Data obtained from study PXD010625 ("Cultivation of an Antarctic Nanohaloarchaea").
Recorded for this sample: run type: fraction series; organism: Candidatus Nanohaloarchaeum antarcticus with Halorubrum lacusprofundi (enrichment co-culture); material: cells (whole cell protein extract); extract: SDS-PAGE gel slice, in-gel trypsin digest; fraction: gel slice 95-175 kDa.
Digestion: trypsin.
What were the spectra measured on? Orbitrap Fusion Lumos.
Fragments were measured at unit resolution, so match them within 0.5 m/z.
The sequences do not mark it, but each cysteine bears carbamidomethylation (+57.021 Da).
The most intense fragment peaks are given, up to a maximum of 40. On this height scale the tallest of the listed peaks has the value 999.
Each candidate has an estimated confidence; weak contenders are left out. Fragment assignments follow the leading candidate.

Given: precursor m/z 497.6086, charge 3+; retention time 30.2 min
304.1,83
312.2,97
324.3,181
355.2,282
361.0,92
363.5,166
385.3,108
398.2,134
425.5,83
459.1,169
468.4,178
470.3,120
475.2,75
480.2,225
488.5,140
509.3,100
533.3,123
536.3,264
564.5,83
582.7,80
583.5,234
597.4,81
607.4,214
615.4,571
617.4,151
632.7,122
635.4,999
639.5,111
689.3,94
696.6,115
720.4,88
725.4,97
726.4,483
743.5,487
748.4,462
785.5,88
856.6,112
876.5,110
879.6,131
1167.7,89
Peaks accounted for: 635.4 (b6+); 615.4 (y5+); 743.5 (y6+); 726.4 (y6-NH3+); 748.4 (b7+); 355.2 (y3+); 536.3 (b5+); 324.3 (b3+); 468.4 (y4+); 617.4 (b6-H2O+); 696.6 (y12++); 856.6 (y7+); 876.5 (b8+); 1167.7 (y10+); 425.5 (b11+++); 597.4 (y5-H2O+)
Possible sequences:
  VSHPDVIQFLHAK: 0.50
  VSHPDVIQFIHAK: 0.50
The I/L forms fit the peaks equally well.